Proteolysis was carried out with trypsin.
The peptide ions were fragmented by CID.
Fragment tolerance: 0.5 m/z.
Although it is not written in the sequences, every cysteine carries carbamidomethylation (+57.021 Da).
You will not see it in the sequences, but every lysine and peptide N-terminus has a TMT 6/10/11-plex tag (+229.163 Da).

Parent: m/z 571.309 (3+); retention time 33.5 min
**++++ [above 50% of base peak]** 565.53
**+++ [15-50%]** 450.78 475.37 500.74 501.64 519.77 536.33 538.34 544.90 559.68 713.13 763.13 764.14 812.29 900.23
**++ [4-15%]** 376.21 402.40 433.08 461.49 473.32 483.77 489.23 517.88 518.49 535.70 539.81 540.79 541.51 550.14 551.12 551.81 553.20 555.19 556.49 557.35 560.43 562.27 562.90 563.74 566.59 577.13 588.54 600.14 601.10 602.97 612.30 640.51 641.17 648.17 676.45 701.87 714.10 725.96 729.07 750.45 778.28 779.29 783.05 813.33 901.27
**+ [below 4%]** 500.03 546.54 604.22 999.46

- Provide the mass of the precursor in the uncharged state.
  Computed: 1710.905 Da. Method: (m/z − 1.00728) × 3.

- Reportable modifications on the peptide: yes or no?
  No, nothing to report.

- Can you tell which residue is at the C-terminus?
  Arginine, symbol R.

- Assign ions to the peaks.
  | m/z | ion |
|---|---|
| 489.23 | y5 |
| 763.13 | y7 |
| 900.23 | y8 |
| 450.78 | y8^2 |
| 500.03 | y9^2 |
| 556.49 | y10^2 |
| 600.14 | b4 |
| 713.13 | b5 |
| 812.29 | b6 |
| 475.37 | b7^2 |
| 555.19 | b8^2 |
| 612.30 | b9^2 |
| 676.45 | b11^2 |
| 725.96 | b12^2 |
| 565.53 | parent-18^3 |
| 601.10 | b4 13C |
| 714.10 | b5 13C |
| 764.14 | y7 13C |
| 813.33 | b6 13C |
| 901.27 | y8 13C |

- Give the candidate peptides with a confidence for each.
  DGVVLVHCNAGVSR (firm, 99%)